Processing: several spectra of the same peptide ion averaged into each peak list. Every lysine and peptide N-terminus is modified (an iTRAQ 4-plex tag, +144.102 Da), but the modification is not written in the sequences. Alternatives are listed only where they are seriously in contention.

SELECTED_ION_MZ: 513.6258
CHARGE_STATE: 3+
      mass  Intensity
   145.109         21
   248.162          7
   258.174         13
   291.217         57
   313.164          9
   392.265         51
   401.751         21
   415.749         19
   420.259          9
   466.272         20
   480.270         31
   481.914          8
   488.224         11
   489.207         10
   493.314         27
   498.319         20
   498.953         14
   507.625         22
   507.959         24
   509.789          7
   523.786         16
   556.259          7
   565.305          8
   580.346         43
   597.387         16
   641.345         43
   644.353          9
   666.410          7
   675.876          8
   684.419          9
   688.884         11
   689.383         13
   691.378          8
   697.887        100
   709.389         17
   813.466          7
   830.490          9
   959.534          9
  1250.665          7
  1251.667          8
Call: ITRVSEESTTK
Confidence: 99%
PTMs: only the fixed ones; Molecular formula: C59[13C]6H115N17[15N]2O23; Theoretical neutral mass: 1537.8555 Da; Order not shown by the fragments: T2-R3, V4-E6
Explained peaks: y1+ (291.217), y2+ (392.265), y4+ (580.346), y10++ (641.345), b7++ (480.270), y3+ (493.314), p-H2O+++ 13C (507.959), p-H2O+++ (507.625), whole tag (145.109), b3-NH3+ (498.319), b6++ (415.749), y5+ (709.389), b8++ (523.786), b4-NH3+ (597.387), b3++ (258.174), b7+ (959.534), b6+ (830.490), b5-NH3+ (684.419), y5-H2O+ (691.378), b9-H2O++ (565.305), b6-NH3+ (813.466)

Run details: The sample originates from Plasmodium falciparum. Frag. method: HCD.